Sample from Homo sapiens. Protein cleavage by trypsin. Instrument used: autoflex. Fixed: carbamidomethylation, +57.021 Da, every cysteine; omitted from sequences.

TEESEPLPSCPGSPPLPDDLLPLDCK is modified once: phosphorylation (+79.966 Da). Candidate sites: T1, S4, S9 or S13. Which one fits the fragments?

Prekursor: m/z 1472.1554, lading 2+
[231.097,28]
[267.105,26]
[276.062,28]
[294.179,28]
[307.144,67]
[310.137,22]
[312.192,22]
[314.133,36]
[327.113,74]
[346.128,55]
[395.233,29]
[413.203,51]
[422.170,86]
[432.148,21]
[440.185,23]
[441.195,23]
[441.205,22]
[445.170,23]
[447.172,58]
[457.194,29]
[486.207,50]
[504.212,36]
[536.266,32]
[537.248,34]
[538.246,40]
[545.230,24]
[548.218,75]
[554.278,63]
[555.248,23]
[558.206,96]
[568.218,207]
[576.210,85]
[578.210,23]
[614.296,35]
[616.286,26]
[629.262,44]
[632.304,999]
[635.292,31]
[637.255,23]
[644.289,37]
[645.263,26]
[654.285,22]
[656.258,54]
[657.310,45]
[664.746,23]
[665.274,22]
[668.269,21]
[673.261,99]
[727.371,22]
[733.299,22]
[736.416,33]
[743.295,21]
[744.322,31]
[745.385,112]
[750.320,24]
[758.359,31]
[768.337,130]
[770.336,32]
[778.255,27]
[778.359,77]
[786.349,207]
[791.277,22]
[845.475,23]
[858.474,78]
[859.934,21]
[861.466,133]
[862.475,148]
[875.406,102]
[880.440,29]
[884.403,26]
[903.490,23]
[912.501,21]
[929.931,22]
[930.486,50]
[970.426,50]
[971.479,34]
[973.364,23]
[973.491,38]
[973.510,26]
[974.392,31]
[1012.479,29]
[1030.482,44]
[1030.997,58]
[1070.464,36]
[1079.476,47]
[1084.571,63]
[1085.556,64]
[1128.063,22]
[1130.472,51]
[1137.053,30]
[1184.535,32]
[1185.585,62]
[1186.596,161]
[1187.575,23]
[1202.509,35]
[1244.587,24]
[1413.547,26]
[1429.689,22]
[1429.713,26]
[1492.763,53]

The site is S13, that is, TEESEPLPSCPGS[+79.9663]PPLPDDLLPLDCK. Judged by b9 at 970.426 and b10 at 1130.472, the fit is to S13 and not to S9. Checked against b5 at 576.210, b6 at 673.261 and b7 at 786.349: S13 fits, no fit for S4. S13 fits b5 at 576.210, b6 at 673.261 and b7 at 786.349; the alternative, T1, fails to.

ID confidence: confident
Fragment ions: y2 = 307.144 | y3 = 422.170 | y5 = 632.304 | y6 = 745.385 | y7 = 858.474 | y8 = 973.510 | y10 = 1185.585 | y13 = 1492.763 | y19(2+) = 1079.476 | y21(2+) = 1184.535 | b2 = 231.097 | b4 = 447.172 | b5 = 576.210 | b6 = 673.261 | b7 = 786.349 | b9 = 970.426 | b10 = 1130.472 | y5-18 = 614.296 | y6-18 = 727.371 | y19-98(2+) = 1030.482 | y19-18(2+) = 1070.464 | b5-18 = 558.206 | b7-18 = 768.337 | a5 = 548.218 | a7 = 758.359 | int DC = 276.062 | int SEP = 314.133 | int LPDD = 441.195 | int PLPDD = 538.246 | int PDDLL = 554.278